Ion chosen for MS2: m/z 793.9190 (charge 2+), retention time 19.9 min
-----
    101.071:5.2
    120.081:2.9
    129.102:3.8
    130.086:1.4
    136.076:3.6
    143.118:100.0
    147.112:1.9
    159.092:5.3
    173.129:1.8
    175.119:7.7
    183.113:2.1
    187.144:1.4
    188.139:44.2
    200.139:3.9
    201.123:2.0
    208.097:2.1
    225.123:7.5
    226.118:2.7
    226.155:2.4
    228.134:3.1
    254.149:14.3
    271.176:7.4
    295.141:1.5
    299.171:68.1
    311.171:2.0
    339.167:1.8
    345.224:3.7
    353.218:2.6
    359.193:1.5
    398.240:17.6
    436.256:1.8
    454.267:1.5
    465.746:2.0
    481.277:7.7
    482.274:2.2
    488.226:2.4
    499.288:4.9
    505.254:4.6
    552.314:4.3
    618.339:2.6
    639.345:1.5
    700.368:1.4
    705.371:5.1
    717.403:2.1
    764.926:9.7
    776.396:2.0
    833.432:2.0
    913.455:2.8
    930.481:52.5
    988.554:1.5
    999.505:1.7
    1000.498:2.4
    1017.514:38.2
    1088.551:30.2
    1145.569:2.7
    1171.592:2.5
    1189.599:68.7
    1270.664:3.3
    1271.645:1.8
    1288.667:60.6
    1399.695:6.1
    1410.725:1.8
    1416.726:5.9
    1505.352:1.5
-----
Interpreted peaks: 101.071 = Imm-Q; 143.118 = a1; 173.129 = int VT-CO; 175.119 = y1; 183.113 = int VT-H2O; 200.139 = int QV-CO; 201.123 = int VT; 226.118 = int PQ; 228.134 = int QV; 271.176 = a2; 299.171 = b2; 345.224 = y3; 359.193 = int VTAS; 398.240 = b3; 465.746 = y8++; 481.277 = b4-H2O; 488.226 = y4-NH3; 499.288 = b4; 505.254 = y4; 552.314 = b5-H2O; 618.339 = y5; 639.345 = b6-H2O; 705.371 = y6; 833.432 = y7; 913.455 = y8-NH3; 930.481 = y8; 999.505 = y9-H2O; 1017.514 = y9; 1088.551 = y10; 1171.592 = y11-H2O; 1189.599 = y11; 1270.664 = y12-H2O; 1271.645 = y12-NH3; 1288.667 = y12; 1399.695 = y13-NH3; 1416.726 = y13
First choice: [Carbamidomethyl]-LQVTASPQSLC[Carbamidomethyl]GLR
Match probability: 85%
Calculated mass: 1585.8246 Da
Explained intensity: 81%

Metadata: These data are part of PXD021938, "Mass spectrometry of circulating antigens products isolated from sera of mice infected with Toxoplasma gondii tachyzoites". Sample details: organism: Mus musculus infected with Toxoplasma gondii; material: serum; treatment: infection with T. gondii RH tachyzoites; time: 60 h post-infection; extract: immunoprecipitation with anti-ESA mouse serum, SDS-PAGE. The peptides come from proteins digested with trypsin. Spectra were acquired on Q Exactive HF.